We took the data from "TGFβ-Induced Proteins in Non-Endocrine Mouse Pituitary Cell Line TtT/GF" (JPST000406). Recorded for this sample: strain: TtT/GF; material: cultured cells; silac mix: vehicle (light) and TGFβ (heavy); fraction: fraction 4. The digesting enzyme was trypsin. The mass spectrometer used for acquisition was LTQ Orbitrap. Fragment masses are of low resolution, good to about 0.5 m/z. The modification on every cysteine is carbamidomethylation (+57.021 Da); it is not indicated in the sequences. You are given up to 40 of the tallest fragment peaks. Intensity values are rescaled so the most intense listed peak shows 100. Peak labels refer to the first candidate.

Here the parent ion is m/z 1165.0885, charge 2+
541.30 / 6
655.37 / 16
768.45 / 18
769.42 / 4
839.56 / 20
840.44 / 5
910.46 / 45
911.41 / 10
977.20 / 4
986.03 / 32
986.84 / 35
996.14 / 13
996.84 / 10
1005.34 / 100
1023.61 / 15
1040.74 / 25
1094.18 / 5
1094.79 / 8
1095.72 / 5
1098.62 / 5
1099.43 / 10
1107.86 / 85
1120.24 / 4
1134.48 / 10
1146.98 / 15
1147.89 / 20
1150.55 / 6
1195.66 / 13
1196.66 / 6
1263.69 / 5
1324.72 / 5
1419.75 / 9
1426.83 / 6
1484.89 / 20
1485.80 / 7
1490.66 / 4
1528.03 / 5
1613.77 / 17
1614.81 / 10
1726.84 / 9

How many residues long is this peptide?
Residue count: 21.

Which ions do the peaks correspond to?
y(4)+ (541.30); y(5)+ (655.37); y(6)+ (768.45); y(7)+ (839.56); y(8)+ (910.46); y(9)+ (1023.61); y(10)+ (1094.79); y(11)+ (1195.66); y(12)+ (1324.72); y(13)+ (1484.89); y(14)+ (1613.77); y(15)+ (1726.84); y(19)++ (1040.74); y(20)++ (1107.86); b(10)+ (1134.48); b(13)+ (1419.75); b(14)+ (1490.66); y(18)-H2O++ (996.14); y(20)-H2O++ (1098.62); y(18)++ or b(9)+ (1005.34); y(6)+ 13C (769.42); y(7)+ 13C (840.44); y(8)+ 13C (911.41); y(10)+ 13C (1095.72); y(11)+ 13C (1196.66); y(13)+ 13C (1485.80); y(14)+ 13C (1614.81)

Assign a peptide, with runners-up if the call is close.
DK(+6.02)APGQLECETAIAALNSCLR(+6.02), very high

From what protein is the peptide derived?
Talin-1 (Tln1, P26039), residues 1653 to 1673.

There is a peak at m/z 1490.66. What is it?
The signal at m/z 1490.66 corresponds to b(14)+, namely the first 14 residues (DKAPGQLECETAIA), charge 1+.